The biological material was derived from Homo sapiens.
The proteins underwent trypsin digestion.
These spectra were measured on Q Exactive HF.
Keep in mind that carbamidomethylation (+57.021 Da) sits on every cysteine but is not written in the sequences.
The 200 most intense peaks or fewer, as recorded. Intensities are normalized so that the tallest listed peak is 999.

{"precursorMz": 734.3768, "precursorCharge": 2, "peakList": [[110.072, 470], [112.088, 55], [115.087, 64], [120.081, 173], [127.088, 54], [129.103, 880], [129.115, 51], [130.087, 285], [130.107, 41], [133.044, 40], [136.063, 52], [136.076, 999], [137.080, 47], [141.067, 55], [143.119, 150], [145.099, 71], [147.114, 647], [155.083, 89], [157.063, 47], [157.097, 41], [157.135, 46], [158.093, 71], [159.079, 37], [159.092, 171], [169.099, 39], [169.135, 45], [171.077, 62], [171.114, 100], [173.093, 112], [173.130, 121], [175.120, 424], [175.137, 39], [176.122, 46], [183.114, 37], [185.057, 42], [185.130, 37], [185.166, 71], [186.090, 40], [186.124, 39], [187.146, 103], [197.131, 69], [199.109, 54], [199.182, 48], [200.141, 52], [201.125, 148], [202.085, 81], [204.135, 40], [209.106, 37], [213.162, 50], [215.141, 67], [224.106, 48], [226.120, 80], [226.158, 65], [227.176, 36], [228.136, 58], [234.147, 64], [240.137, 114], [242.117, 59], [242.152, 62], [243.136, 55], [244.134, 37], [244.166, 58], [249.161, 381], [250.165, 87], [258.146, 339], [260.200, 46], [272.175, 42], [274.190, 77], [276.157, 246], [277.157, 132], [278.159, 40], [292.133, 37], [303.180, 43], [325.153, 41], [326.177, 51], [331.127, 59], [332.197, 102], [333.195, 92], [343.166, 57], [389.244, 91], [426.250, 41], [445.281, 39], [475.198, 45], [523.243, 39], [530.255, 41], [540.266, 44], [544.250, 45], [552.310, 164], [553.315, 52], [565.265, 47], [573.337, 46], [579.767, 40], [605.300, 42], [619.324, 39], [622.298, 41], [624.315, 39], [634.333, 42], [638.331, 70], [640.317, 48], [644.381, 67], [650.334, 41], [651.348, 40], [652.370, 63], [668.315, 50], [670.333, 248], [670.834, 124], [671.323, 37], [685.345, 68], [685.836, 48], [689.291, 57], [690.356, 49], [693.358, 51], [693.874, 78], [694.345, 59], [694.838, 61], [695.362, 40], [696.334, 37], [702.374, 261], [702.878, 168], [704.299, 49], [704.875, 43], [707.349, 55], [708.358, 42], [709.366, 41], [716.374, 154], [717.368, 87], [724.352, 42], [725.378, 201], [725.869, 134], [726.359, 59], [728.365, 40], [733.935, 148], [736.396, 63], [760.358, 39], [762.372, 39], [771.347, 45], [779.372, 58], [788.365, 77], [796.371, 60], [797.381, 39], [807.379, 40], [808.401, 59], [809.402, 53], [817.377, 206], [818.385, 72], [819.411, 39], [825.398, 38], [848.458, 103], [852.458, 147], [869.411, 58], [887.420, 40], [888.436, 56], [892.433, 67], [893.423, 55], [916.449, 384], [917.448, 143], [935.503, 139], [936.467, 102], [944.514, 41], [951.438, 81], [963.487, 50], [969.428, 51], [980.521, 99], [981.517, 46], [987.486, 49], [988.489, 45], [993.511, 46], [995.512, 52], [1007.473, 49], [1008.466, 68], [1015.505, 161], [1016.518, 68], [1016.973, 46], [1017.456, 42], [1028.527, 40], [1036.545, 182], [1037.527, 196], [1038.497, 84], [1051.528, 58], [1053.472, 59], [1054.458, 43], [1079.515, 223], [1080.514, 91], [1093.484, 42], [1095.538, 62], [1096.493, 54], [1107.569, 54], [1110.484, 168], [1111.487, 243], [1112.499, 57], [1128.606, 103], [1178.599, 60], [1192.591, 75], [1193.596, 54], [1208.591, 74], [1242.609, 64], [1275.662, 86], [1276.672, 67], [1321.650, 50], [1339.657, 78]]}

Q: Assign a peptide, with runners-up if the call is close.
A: KPM(+15.99)DTDLVYIEK
Reliability: 0.99

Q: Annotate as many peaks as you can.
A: y1-H2O at 129.103 | y1-NH3 at 130.087 | y1-H2O isotope at 130.107 | imm. Y at 136.076 | imm. Y isotope at 137.080 | y1 at 147.114 | b2 at 226.158 | y2-H2O at 258.146 | y2 at 276.157 | y3 at 389.244 | b9²⁺ at 540.266 | y4 at 552.310 | y4 isotope at 553.315 | y11-CH4SO²⁺ at 638.331 | y11²⁺ at 670.333 | y11²⁺ isotope at 670.834 | internal PM(+15.99)DTDL at 689.291 | b6 at 704.299 | parent-H2O²⁺ at 725.378 | parent-NH3²⁺ at 725.869 | b7 at 817.377 | b7 isotope at 818.385 | b8-CH4SO at 852.458 | b8 at 916.449 | b8 isotope at 917.448 | y8 at 980.521 | y8 isotope at 981.517 | b9 at 1079.515 | b9 isotope at 1080.514 | y9 at 1095.538 | b10-CH4SO at 1128.606 | y10-CH4SO at 1178.599 | b10 at 1192.591 | b10 isotope at 1193.596 | y10 at 1242.609 | y11-CH4SO at 1275.662 | y11-CH4SO isotope at 1276.672 | b11 at 1321.650 | y11 at 1339.657

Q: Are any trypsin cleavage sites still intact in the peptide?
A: Missed sites: 0.